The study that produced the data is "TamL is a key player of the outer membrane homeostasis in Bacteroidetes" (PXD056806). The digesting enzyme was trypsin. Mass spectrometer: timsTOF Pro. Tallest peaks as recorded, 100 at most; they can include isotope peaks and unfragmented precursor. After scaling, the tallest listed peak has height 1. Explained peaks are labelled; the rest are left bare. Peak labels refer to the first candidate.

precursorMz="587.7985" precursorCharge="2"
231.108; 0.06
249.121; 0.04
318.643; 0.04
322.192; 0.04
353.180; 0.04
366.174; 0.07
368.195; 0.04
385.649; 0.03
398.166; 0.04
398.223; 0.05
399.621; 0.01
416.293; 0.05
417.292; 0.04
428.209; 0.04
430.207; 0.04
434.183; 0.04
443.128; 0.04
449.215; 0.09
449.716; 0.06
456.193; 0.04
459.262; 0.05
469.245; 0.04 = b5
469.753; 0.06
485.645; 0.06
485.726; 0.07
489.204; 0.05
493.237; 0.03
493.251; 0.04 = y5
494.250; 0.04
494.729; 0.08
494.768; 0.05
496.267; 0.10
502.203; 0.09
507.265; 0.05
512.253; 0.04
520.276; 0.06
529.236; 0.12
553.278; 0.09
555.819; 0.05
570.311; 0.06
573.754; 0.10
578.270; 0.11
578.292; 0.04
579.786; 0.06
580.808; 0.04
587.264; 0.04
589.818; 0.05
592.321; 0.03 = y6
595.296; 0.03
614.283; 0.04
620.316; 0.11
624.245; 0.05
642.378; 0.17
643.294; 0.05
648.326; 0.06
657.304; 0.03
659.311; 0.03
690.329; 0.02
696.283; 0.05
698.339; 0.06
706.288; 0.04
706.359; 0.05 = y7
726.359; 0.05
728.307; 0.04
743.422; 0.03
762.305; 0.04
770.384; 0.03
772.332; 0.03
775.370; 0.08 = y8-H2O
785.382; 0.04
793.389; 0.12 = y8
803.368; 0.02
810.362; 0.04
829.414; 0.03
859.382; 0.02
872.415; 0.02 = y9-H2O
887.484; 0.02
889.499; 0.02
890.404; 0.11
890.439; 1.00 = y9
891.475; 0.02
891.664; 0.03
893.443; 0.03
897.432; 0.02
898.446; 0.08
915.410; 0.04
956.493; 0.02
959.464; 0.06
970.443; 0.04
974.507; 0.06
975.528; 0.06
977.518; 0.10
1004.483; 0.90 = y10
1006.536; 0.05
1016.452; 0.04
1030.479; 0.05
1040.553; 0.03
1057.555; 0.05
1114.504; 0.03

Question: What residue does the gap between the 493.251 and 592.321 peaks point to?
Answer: That is a gap of 99.070, so it matches valine (V) (residue mass 99.068).

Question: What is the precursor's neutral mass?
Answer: Mass (neutral) 1173.582 Da, computed as (m/z − 1.00728) × 2.

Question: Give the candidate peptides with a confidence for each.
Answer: {"AVNPSNVMGASK": "99%"}

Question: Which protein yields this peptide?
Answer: Polysaccharide biosynthesis protein (BKM63_02995, A0A1J7CBR6), residues 440 to 451 (not unique: other genes encoding it, 1).

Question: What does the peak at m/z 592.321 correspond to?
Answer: At m/z 592.321: y6, corresponding to the last 6 residues (VMGASK), charge 1+.

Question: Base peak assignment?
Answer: m/z 890.439: y9, the last 9 residues (PSNVMGASK), charge 1+.

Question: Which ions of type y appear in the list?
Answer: y5, y6, y7, y8, y9 and y10.